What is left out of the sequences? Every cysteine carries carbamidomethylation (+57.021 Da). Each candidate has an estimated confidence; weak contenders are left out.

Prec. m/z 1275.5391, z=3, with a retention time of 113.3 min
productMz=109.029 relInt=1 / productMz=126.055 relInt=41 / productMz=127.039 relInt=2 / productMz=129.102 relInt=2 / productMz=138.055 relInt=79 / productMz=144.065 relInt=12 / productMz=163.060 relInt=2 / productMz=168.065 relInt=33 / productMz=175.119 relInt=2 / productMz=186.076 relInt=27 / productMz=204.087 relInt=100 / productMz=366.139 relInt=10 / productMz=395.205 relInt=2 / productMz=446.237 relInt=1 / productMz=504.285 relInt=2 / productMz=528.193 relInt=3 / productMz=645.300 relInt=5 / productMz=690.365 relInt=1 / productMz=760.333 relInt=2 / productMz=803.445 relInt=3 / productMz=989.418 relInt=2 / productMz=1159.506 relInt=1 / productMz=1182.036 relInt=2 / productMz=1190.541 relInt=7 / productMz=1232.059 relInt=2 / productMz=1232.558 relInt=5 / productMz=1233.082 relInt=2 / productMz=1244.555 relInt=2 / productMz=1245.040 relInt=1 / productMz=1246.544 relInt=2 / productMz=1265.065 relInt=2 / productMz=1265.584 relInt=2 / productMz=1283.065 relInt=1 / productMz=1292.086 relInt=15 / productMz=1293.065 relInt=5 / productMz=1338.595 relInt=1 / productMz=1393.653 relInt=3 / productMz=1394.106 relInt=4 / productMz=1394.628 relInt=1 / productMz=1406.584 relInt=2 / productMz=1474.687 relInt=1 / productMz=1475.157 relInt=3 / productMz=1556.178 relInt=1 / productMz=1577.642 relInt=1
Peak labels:
175.119: y1
395.205: y3
645.300: y5
760.333: y6
1159.506: y10
1246.544: y11
1406.584: y12
1577.642: y14
504.285: b4
690.365: b5
803.445: b6
138.055: oxonium HexNAc fragment
144.065: oxonium HexNAc fragment
168.065: oxonium HexNAc-2H2O
186.076: oxonium HexNAc-H2O
204.087: oxonium HexNAc
366.139: oxonium HexHexNAc
528.193: oxonium Hex2HexNAc
1190.541: Y0++
1292.086: Y1++
Proposed sequence: FKLDWLGNCSGLNDDSYGYR with an N-glycan of about 1445 Da, composition not settled (0.90)
Neutral mass: 3823.595 Da

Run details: Origin (species): Mus musculus. Sample conditions: genotype: wild type; material: kidney; extract: integral membrane fraction (carbonate-extracted); time: adult. Digestion was done with trypsin.